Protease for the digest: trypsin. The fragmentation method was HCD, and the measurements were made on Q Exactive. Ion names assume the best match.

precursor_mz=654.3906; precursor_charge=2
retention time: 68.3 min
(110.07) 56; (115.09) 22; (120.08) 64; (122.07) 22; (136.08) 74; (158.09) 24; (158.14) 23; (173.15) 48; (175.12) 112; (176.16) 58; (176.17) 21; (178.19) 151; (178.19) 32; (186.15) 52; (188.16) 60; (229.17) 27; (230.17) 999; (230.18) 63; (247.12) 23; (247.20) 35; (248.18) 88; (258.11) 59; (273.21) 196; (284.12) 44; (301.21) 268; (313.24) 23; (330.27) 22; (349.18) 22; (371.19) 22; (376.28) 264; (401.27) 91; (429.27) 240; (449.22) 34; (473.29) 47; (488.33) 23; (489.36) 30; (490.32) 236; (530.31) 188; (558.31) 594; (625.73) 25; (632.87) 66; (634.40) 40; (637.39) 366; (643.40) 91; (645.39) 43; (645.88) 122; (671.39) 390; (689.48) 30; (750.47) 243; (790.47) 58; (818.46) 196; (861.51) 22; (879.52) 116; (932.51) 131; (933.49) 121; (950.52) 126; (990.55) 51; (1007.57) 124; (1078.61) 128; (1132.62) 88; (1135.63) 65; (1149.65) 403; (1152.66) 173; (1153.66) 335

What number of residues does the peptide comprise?
A total of 7 residues.

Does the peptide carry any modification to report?
Yes. Modification(s): a TMT 6/10/11-plex tag on the N-terminus and a TMT 6/10/11-plex tag on K7.

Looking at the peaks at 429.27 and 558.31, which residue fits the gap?
Gap 129.04: glutamate (E), residue mass 129.04.

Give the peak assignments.
m/z 376.28: y1
m/z 490.32: y2
m/z 637.39: y3
m/z 750.47: y4
m/z 879.52: y5
m/z 1007.57: y6
m/z 301.21: b1
m/z 429.27: b2
m/z 558.31: b3
m/z 671.39: b4
m/z 818.46: b5
m/z 932.51: b6
m/z 473.29: y2-17
m/z 861.51: y5-18
m/z 990.55: y6-17
m/z 273.21: a1
m/z 401.27: a2
m/z 530.31: a3
m/z 643.40: a4
m/z 790.47: a5
m/z 645.39: p-18(2+)
m/z 645.88: p-17(2+)
m/z 258.11: int QE
m/z 371.19: int QEI
m/z 120.08: imm(F)
m/z 230.17: cleaved tag

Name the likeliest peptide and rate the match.
[TMT6plex]-AQEIFNK[TMT6plex], 99%

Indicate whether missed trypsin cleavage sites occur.
Count: 0.

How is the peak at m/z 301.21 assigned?
m/z 301.21 = b1; the first residue (A), charge 1+.

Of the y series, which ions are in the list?
y1, y2, y3, y4, y5 and y6.

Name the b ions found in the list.
b1, b2, b3, b4, b5 and b6.